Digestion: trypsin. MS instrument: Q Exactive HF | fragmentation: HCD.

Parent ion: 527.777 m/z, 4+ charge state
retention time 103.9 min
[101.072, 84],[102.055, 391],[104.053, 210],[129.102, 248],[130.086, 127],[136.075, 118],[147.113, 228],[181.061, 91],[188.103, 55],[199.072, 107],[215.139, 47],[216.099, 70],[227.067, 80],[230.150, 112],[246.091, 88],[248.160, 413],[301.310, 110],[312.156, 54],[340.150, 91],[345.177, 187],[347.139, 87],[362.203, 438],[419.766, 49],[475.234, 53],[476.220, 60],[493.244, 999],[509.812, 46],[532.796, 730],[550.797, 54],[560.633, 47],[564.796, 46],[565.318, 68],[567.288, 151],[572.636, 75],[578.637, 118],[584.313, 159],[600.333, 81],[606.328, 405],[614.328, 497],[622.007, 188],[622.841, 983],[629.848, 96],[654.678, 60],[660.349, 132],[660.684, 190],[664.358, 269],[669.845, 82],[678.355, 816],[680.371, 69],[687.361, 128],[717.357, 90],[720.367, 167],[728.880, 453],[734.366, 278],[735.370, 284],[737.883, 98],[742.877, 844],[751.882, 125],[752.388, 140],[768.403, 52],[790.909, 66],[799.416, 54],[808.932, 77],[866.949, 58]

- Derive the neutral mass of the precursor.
  That works out to 2107.079 Da: (m/z − 1.00728) × 4.

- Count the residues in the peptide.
  Length: 17 residues.

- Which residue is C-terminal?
  K, lysine.

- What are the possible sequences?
  EDLARLLRDYQELMNTK 99%

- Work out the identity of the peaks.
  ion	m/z
y1	147.113
y2	248.160
y3	362.203
y4	493.244
y5	606.328
y6	735.370
y13^3	560.633
y14^3	584.313
y15^3	622.007
y16^3	660.349
b11^2	687.361
b12^2	751.882
y1-H2O	129.102
y1-NH3	130.086
y2-H2O	230.150
y3-NH3	345.177
y4-H2O	475.234
y4-NH3	476.220
y6-H2O	717.357
b2-H2O	227.067
b3-H2O	340.150
b5-H2O	567.288
b6-H2O	680.371
b9-H2O^2	532.796
b10-H2O^2	614.328
b11-H2O^2	678.355
b12-H2O^2	742.877
b13-H2O^2	799.416
a1	102.055
internal-NT-CO	188.103
internal-NT	216.099
internal-MN	246.091
internal-MNT	347.139
immonium Q	101.072
immonium M	104.053
immonium Y	136.075
y16^3+i	660.684
b12^2+i	752.388

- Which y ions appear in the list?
  y1, y2, y3, y4, y5, y6, y13, y14, y15 and y16.

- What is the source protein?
  Keratin, type II cytoskeletal 2 epidermal (Krt2, Q3TTY5), residues 475 to 491; the same sequence is also encoded elsewhere (other genes: 1).

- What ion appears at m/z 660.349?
  What appears at m/z 660.349 is y16^3, namely the last 16 residues (DLARLLRDYQELMNTK), charge 3+.

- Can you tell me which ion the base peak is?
  The m/z 493.244 peak is y4, meaning the last 4 residues (MNTK), charge 1+.